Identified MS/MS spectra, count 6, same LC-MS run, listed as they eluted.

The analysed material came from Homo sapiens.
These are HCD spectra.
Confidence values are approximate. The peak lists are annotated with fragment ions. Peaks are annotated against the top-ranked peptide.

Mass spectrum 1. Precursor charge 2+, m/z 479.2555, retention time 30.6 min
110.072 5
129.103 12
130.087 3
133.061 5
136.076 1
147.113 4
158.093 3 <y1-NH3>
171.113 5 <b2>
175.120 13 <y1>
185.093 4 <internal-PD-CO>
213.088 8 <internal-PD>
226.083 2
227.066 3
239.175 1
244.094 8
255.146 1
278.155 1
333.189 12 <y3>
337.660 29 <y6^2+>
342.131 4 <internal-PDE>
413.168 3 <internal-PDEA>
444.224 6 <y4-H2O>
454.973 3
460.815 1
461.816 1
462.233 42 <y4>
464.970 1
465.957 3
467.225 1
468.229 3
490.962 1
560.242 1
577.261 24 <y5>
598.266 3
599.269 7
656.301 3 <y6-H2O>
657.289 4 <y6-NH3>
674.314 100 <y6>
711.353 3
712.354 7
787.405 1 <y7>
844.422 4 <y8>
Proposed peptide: LGIPDEASR
Probability: 99%
Neutral mass: 956.496 Da

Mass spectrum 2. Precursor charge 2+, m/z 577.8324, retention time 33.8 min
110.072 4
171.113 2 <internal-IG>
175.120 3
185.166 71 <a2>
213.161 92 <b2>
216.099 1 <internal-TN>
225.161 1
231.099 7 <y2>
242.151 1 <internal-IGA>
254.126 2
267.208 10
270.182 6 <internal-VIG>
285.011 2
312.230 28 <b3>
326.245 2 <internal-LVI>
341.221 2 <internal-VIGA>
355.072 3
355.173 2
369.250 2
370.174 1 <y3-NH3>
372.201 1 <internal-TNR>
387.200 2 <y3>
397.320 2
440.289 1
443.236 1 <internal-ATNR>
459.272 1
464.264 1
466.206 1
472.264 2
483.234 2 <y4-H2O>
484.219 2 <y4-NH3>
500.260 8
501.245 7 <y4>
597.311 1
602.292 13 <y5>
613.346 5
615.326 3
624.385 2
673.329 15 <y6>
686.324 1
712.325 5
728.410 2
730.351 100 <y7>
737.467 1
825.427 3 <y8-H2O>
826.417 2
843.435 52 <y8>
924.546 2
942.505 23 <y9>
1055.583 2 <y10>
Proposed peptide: VLVIGATNRPD
Probability: 99%
Neutral mass: 1153.650 Da

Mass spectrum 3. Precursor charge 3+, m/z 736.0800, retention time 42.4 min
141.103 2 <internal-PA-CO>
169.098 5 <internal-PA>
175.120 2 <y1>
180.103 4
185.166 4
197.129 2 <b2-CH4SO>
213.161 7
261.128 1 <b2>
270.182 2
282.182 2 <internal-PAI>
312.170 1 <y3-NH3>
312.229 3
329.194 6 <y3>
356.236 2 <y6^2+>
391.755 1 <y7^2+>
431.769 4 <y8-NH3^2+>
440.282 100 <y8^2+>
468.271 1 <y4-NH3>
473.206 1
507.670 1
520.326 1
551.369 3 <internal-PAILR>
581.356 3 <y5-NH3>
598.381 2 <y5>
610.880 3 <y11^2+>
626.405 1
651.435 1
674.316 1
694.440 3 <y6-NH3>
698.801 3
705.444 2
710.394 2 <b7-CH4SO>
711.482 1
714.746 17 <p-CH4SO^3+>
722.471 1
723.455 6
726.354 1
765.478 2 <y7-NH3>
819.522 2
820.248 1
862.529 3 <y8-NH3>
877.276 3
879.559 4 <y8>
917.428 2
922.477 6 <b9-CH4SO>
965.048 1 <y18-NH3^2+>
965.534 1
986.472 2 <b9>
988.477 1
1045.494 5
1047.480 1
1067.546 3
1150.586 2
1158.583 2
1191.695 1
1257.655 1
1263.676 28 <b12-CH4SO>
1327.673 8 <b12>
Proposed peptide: IM(ox)AATNRPDIIDPAILRPGR
Probability: 90%
Neutral mass: 2205.218 Da

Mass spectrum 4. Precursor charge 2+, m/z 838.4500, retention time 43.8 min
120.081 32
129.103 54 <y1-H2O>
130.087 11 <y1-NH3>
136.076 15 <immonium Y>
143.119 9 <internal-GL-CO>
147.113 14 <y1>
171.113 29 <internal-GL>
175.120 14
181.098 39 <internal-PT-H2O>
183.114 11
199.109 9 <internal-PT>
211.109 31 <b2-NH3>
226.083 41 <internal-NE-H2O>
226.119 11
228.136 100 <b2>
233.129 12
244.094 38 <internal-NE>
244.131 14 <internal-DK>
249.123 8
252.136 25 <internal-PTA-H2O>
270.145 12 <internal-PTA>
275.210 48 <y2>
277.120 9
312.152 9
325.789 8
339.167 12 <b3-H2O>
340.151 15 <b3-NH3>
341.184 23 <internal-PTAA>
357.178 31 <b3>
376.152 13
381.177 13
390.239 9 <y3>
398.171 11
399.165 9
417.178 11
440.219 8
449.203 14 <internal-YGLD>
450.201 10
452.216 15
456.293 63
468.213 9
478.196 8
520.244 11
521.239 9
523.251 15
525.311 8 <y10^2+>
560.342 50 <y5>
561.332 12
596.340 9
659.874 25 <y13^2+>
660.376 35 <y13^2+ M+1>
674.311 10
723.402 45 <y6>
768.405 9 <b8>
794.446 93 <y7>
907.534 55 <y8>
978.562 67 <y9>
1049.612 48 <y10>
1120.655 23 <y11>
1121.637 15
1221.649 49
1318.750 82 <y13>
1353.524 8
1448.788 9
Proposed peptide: INEPTAAAIAYGLDKK picked at isotope +1
Probability: 90%
Neutral mass: 1674.885 Da (M+1 peak)

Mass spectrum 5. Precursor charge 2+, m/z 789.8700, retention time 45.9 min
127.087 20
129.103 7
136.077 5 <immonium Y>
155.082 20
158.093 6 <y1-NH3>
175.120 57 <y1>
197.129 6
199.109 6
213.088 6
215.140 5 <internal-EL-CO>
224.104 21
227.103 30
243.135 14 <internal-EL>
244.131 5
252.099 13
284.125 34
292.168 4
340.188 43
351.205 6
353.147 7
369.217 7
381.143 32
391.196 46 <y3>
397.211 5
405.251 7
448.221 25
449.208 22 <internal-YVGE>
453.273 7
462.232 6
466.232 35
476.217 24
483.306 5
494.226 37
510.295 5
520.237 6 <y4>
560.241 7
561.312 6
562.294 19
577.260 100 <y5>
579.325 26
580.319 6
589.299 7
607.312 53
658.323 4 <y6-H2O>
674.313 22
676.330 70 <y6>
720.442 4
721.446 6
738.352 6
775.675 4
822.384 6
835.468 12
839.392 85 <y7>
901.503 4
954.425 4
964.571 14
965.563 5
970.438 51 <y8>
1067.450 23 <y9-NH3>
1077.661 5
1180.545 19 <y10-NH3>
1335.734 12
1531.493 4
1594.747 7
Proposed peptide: (ac)-PELLNMYVGESER
Probability: 90%
Neutral mass: 1577.725 Da

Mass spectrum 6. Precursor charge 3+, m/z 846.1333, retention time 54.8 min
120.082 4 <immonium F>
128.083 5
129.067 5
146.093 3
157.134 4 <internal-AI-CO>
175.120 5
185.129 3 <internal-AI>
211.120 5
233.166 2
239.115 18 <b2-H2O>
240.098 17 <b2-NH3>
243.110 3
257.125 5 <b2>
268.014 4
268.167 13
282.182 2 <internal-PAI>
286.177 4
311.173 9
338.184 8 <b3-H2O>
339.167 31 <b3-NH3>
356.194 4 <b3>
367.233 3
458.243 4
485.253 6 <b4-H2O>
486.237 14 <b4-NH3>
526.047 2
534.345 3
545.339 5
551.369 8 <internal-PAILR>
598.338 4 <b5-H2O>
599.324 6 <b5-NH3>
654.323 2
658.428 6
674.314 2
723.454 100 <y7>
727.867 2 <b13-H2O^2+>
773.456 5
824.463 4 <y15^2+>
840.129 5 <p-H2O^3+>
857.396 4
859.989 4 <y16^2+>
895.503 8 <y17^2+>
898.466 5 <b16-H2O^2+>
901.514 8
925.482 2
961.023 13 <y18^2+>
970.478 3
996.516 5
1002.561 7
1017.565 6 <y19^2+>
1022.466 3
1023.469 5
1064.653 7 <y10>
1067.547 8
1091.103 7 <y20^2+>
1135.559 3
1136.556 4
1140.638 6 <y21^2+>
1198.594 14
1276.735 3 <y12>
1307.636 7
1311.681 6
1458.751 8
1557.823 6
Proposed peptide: QQVFIMAATNRPDIIDPAILRPG
Probability: 90%
Neutral mass: 2535.378 Da